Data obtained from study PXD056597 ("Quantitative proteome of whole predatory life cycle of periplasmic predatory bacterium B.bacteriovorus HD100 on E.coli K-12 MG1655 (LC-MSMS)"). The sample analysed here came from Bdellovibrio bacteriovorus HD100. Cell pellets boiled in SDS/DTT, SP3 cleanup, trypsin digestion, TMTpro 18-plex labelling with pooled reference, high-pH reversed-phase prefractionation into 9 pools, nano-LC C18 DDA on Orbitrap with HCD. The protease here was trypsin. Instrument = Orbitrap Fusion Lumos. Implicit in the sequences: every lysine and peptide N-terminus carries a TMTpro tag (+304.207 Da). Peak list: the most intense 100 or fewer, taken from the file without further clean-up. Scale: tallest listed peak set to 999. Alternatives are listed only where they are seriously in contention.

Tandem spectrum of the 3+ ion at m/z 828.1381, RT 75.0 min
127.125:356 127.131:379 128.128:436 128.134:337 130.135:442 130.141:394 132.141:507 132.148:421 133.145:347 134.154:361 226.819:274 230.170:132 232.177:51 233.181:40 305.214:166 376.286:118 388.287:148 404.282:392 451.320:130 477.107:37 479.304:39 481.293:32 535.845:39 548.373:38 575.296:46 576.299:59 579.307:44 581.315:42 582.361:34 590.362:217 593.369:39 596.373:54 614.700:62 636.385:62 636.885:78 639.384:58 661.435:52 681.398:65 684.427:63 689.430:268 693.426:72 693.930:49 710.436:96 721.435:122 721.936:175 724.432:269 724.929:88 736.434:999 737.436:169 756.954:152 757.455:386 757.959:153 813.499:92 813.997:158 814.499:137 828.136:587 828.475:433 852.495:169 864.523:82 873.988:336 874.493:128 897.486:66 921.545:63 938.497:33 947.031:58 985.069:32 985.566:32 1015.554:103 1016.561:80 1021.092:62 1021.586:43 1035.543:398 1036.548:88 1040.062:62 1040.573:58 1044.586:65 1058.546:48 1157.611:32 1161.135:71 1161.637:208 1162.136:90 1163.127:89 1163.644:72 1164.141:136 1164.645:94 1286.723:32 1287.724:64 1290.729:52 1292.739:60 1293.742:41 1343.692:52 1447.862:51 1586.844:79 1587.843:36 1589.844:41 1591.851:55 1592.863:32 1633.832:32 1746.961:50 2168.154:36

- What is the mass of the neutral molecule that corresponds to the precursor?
  2481.392 Da, i.e. (m/z − 1.00728) × 3.

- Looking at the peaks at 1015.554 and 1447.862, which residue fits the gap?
  Between the peaks lies a gap of 432.308, matching lysine (K) with a TMTpro tag, for which the residue mass is 432.302.

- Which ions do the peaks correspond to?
  451.320 (y1), 582.361 (y2), 639.384 (y3), 736.434 (y4), 938.497 (y6), 1035.543 (y7), 897.486 (y10^2+), 947.031 (y11^2+), 1040.062 (y12^2+), 404.282 (b1), 590.362 (b2), 689.430 (b3), 852.495 (b4), 1015.554 (b5), 1447.862 (b6), 724.432 (b6^2+), 1746.961 (b9), 873.988 (b9^2+), 376.286 (a1), 661.435 (a3), 828.136 (p^3+), 596.373 (internal YK), 693.426 (internal YKP), 305.214 (tag ion), 127.125 (reporter), 127.131 (reporter), 128.128 (reporter), 128.134 (reporter), 130.135 (reporter), 130.141 (reporter), 132.141 (reporter), 132.148 (reporter), 133.145 (reporter), 134.154 (reporter), 724.929 (b6^2+ isotope), 737.436 (y4 isotope), 828.475 (p^3+ isotope), 874.493 (b9^2+ isotope), 1016.561 (b5 isotope), 1036.548 (y7 isotope), 1040.573 (y12^2+ isotope)

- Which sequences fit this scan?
  VWVYYKPSDPGMK (99%)

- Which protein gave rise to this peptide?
  Uncharacterized protein (Bd2443, Q6MKF1), residues 136 to 148.

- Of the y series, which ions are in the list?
  y1, y2, y3, y4, y6, y7, y10, y11 and y12.

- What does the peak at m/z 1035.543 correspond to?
  m/z 1035.543: y7, the last 7 residues (PSDPGMK), charge 1+.

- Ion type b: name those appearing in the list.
  b1, b2, b3, b4, b5, b6 and b9.